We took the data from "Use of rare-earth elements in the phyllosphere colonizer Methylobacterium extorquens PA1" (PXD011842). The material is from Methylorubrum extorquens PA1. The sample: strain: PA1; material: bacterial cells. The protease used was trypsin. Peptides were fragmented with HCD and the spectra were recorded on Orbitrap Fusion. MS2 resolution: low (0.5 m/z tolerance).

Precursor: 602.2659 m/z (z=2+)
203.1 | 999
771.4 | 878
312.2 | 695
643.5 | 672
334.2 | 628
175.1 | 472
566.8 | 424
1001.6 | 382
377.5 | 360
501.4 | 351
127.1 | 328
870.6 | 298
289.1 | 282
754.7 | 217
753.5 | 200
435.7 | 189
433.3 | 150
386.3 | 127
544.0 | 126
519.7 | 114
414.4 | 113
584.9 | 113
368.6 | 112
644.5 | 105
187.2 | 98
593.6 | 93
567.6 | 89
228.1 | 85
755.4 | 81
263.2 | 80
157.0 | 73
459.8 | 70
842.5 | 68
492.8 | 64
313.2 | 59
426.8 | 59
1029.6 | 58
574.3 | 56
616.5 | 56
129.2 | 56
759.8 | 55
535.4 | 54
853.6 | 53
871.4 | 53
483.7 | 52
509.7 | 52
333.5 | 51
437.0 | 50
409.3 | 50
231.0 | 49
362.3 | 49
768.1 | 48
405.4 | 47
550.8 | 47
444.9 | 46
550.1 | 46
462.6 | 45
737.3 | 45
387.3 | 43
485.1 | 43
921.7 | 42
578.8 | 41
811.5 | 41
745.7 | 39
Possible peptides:
1) AMMVQSEDHR [99%]
Elemental formula: C47H78N16O17S2
Matched intensity: 65%
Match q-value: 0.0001
Protein: Serine--glyoxylate aminotransferase (KEC54_10185, A0AAX3WMZ9)
Location: 27-36
Fragment ions: [(312.2, "y2+"), (643.5, "y5+"), (771.4, "y6+"), (386.3, "y6++"), (870.6, "y7+"), (435.7, "y7++"), (1001.6, "y8+"), (501.4, "y8++"), (566.8, "y9++"), (203.1, "b2+"), (334.2, "b3+"), (433.3, "b4+"), (1029.6, "b9+"), (409.3, "y3-H2O+"), (753.5, "y6-H2O+"), (405.4, "a4+"), (175.1, "y1+ or a2+"), (593.6, "parent-H2O++"), (644.5, "y5+ 13C"), (871.4, "y7+ 13C")]